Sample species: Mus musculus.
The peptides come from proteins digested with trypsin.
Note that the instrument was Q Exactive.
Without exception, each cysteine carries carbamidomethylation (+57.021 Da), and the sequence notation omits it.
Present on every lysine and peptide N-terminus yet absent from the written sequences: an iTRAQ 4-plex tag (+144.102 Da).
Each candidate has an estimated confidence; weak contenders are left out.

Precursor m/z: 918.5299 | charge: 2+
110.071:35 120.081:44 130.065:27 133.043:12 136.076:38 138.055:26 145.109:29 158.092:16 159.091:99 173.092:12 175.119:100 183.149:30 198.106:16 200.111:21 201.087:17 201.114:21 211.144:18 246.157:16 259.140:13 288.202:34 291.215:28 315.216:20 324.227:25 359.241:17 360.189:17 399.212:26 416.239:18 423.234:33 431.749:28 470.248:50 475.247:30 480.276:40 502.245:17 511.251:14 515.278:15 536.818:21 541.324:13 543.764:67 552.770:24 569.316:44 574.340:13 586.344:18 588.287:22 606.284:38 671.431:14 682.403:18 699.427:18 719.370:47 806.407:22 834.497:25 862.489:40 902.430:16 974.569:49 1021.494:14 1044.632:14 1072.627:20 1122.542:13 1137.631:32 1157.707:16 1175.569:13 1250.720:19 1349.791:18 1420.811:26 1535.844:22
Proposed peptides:
* RDAVIYPILVEFTR (prob. 99%)
Elemental formula: C83[13C]3H138N21[15N]O22; Calculated mass: 1835.0427 Da; Organism: Mus musculus; Observed mass: 1835.045 Da; Stretches of unproven order: L9-E11, F12-T13
Identified fragments: 120.081: Imm-F | 136.076: Imm-Y | 145.109: tag ion | 158.092: y1-NH3 | 175.119: y1 | 183.149: PI-CO internal | 211.144: PI internal | 259.140: y2-NH3 | 324.227: PIL internal | 399.212: b2-NH3 | 416.239: b2 | 423.234: y3 | 470.248: b3-NH3 | 480.276: b7++ | 536.818: b8++ | 569.316: y9++ | 586.344: b4 | 671.431: a5 | 682.403: b5-NH3 | 699.427: b5 | 834.497: a6 | 862.489: b6 | 974.569: y8 | 1044.632: a8 | 1072.627: b8 | 1137.631: y9 | 1250.720: y10 | 1349.791: y11 | 1420.811: y12 | 1535.844: y13